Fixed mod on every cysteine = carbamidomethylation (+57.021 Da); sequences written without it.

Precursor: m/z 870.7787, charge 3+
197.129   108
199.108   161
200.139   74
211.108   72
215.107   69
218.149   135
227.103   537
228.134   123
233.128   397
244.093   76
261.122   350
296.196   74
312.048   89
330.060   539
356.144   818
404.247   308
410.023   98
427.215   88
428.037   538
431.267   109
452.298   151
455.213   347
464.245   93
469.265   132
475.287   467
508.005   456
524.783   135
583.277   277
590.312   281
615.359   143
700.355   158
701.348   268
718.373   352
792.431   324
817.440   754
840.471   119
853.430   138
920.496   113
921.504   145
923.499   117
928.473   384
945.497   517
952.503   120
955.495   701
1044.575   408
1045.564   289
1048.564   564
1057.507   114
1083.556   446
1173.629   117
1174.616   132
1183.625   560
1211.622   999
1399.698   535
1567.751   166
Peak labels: 197.129 int PV, 199.108 int PE-CO, 200.139 y2-H2O, 218.149 y2, 227.103 int PE, 228.134 int VQ, 233.128 a2, 244.093 int QD, 261.122 b2, 296.196 int PVV, 356.144 int PEE, 404.247 y4, 452.298 int PVVR, 455.213 int PEEV, 464.245 y9-H2O 2+, 475.287 y5, 590.312 y6, 615.359 b5, 700.355 y13 2+, 701.348 y7-NH3, 718.373 y7, 817.440 y8, 840.471 b7, 928.473 y9-NH3, 945.497 y9, 955.495 b8, 1044.575 y10, 1083.556 b9, 1183.625 a10, 1211.622 b10, 1399.698 y13
Proposed sequence: YPVVRPQDQQPEEVQVQDASVAK
Certainty: firm, 99%
Chemical formula: C113H180N32O39
Calculated mass: 2609.3085 Da
Matched intensity: 69%
Bonds covered: 14 of 22
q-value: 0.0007
Precursor neutral mass: 2609.314 Da
Order not shown by the fragments: Y1-P2, V3-R5, P6-Q7, P11-E13, S20-V21, A22-K23

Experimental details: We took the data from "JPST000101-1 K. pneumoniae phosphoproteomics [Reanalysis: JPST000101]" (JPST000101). Taxonomy: Klebsiella pneumoniae. Sample conditions: extract: phosphopeptide enrichment. The digestion used trypsin. Instrument | TripleTOF 5600.